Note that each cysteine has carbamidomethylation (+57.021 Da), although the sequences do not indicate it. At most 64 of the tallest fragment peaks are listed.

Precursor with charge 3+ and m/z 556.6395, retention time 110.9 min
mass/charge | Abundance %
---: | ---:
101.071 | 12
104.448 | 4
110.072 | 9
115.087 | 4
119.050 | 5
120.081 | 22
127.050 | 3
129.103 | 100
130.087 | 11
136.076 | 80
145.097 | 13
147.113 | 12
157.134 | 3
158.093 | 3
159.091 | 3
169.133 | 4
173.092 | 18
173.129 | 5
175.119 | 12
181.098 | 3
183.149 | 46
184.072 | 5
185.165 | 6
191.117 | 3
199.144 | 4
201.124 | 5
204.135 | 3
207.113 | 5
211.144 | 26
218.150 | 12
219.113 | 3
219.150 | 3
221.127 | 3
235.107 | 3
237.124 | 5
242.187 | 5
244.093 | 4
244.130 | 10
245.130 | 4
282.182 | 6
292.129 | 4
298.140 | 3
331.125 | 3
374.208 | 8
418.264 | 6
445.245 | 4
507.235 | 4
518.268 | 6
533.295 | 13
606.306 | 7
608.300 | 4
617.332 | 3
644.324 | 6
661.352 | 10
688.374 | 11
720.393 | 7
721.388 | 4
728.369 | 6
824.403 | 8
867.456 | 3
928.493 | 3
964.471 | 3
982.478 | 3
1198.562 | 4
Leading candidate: IKPIYAGTYQDSIAK
Match confidence: confident, 99%
Other candidates: none close
PTMs: none; Monoisotopic mass: 1666.8930 Da; Precursor error: +2.2 ppm; Explained intensity: 48%; Backbone bonds with an ion: 7 of 14; Protein's organism: Bordetella bronchiseptica; Residues whose order the peaks leave open: I1-K2, P3-A6, G7-Y9, S12-I13
Fragment matches:
m/z 147.113: y1
m/z 218.150: y2
m/z 418.264: y4
m/z 533.295: y5
m/z 661.352: y6
m/z 982.478: y9
m/z 242.187: b2
m/z 129.103: y1-H2O
m/z 130.087: y1-NH3
m/z 201.124: y2-NH3
m/z 644.324: y6-NH3
m/z 964.471: y9-H2O
m/z 1198.562: y11-H2O
m/z 292.129: internal YAG
m/z 331.125: internal QDS
m/z 374.208: internal PIY
m/z 445.245: internal PIYA
m/z 101.071: Imm-Q
m/z 136.076: Imm-Y

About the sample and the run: Origin (species): Bordetella bronchiseptica. The sample: material: cells; medium: Stainer-Scholte medium. For digestion, trypsin was used. Tandem mass spectra were obtained on Q Exactive.